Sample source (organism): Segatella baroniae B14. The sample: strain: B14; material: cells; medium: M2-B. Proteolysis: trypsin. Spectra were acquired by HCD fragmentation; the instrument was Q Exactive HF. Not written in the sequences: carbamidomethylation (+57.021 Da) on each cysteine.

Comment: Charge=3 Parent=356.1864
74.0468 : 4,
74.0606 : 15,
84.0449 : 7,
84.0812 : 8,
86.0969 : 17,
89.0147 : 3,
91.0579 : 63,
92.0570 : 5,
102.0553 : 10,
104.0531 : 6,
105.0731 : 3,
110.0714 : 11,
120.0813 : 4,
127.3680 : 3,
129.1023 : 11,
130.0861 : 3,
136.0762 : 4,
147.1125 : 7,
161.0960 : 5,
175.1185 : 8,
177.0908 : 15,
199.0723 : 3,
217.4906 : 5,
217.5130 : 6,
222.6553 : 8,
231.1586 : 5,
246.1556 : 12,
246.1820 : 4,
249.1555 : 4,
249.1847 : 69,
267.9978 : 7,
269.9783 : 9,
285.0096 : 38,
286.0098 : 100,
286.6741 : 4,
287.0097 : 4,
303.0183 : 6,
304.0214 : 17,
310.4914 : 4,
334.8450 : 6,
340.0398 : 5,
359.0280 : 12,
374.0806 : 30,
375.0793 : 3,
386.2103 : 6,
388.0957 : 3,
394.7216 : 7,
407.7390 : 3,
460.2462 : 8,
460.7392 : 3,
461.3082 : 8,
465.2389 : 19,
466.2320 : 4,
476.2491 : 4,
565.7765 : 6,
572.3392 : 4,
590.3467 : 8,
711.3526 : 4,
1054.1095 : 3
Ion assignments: y1 +K 147.1125, y1^2 74.0606, y2 +V 246.1820, y4 +SK 461.3082, y4^2 231.1586, y5 +E 590.3467, y1-H2O 129.1023, y1-NH3 130.0861, y5-H2O 572.3392, y5-H2O^2 286.6741, y7-H2O^2 407.7390, imm(E-H2O) 84.0449, imm(K-NH3) 84.0812, imm(L/I) 86.0969, imm(E) 102.0553, imm(M) 104.0531
Best hit: M(ox)SEIESKVK
Assignment confidence: very likely, 90%
Mods: oxidation on M1 | Elemental formula: C44H79N11O17S | Monoisotopic mass: 1065.5376 Da | Intensity explained: 18% | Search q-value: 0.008 | Protein: Acyl carrier protein (acpP, D8DXQ0) | Residues: 1-9 | Measured neutral mass: 1065.537 Da | Order taken from the database: M1-I4, S6-K7